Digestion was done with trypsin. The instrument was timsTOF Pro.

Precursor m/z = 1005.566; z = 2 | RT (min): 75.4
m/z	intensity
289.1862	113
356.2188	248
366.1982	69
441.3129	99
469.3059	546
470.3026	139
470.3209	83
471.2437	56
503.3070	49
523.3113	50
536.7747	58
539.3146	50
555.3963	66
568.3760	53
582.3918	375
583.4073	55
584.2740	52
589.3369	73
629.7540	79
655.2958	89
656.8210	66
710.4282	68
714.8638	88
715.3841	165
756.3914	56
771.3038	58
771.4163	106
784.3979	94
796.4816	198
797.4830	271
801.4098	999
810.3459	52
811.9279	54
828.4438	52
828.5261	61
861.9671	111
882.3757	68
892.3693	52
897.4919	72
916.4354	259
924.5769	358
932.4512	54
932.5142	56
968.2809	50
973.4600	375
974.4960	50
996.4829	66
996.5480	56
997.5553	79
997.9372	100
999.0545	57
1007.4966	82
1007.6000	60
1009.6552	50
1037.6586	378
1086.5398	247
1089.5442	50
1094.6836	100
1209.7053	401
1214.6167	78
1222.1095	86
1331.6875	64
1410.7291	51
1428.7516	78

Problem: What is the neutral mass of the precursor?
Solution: With 1.00728 as the proton mass, (m/z − 1.00728) × 2 = 2009.117 Da.

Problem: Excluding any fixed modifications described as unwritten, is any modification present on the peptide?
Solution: No, nothing to report.

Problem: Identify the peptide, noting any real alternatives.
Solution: LLELIVDKLGDPDSNVAAK
Posterior probability: 99%

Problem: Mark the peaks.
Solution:
289.1862: y3
356.2188: b3
469.3059: b4
582.3918: b5
589.3369: y6
656.8210: y13-NH3^2+
714.8638: y14^2+
771.4163: y15^2+
784.3979: y8-NH3
796.4816: b7
801.4098: y8
811.9279: b15^2+
916.4354: y9
924.5769: b8
932.5142: b18^2+
973.4600: y10
996.5480: precursor-H2O^2+
1037.6586: b9
1086.5398: y11
1094.6836: b10
1209.7053: b11
1214.6167: y12
1410.7291: y14-H2O
1428.7516: y14

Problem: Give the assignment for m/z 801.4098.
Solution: The identity of the m/z 801.4098 peak is y8: the last 8 residues (PDSNVAAK), charge 1+.

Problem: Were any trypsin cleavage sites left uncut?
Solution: Missed sites: 1, after K8.

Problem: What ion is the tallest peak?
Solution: It is y8 at m/z 801.4098: the last 8 residues (PDSNVAAK), charge 1+.

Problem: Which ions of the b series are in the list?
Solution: b3, b4, b5, b7, b8, b9, b10, b11, b15 and b18.